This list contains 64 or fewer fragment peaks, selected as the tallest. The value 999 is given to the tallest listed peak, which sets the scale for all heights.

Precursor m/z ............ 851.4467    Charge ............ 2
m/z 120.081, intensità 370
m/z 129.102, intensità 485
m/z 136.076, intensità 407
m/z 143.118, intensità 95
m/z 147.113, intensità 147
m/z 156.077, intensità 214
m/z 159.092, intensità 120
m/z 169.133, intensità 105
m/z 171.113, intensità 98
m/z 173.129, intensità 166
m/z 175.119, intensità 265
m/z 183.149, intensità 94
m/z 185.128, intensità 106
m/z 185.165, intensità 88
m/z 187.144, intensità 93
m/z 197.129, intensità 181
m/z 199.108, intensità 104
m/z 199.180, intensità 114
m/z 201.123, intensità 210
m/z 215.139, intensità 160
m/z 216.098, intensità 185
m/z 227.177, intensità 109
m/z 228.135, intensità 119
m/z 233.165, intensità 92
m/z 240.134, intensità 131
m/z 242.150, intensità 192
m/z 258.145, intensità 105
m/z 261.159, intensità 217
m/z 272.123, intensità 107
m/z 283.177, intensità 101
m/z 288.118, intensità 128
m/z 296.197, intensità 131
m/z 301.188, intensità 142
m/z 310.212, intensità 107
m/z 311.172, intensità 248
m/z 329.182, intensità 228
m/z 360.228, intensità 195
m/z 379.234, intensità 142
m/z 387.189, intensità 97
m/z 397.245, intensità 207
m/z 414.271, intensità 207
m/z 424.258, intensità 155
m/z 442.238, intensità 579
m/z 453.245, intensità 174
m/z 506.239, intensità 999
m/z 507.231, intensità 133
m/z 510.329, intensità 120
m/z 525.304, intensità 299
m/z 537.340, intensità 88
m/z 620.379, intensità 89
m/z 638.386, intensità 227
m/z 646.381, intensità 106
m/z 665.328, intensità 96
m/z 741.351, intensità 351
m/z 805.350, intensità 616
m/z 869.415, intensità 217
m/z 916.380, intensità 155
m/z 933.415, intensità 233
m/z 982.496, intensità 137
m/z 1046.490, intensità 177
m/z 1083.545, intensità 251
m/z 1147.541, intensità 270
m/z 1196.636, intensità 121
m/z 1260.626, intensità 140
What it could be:
1) AGSLLLTIQPSDPM(+15.99)SR (prob. 99%)
Modified residues: oxidation on M14
Elemental formula: C72H124N20O25S
Precursor error: +1.2 ppm
Bonds covered: 9 of 15
Protein: Cadherin-16 (Cdh16, O88338)
Protein positions: 581-596
Taxon: Mus musculus
Precursor neutral mass: 1700.879 Da
Peptide ends: one end was not made by the enzyme
Residues the ladder does not order: A1-S3, P10-D12, P13-S15
Assigned peaks: 175.119 [y1]; 216.098 [b3]; 240.134 [GSL-H2O internal]; 258.145 [GSL internal]; 301.188 [a4]; 311.172 [b4-H2O]; 329.182 [b4]; 424.258 [b5-H2O]; 442.238 [y4-CH4SO]; 506.239 [y4]; 537.340 [b6-H2O]; 638.386 [b7-H2O]; 741.351 [y7-CH4SO]; 805.350 [y7]; 869.415 [y8-CH4SO]; 916.380 [y8-NH3]; 933.415 [y8]; 982.496 [y9-CH4SO]; 1046.490 [y9]; 1083.545 [y10-CH4SO]; 1147.541 [y10]; 1260.626 [y11]

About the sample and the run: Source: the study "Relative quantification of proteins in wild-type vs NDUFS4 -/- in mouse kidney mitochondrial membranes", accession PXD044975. Material from Mus musculus was analysed. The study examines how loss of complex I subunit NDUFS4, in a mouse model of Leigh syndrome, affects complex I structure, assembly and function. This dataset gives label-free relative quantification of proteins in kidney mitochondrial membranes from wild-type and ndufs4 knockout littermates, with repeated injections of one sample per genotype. Conditions of this sample: material: kidney mitochondrial membranes; genotype: wild type; health: healthy; time: age 4-5 weeks. Proteolysis was carried out with trypsin. MS instrument: Q Exactive HF | fragmentation: HCD.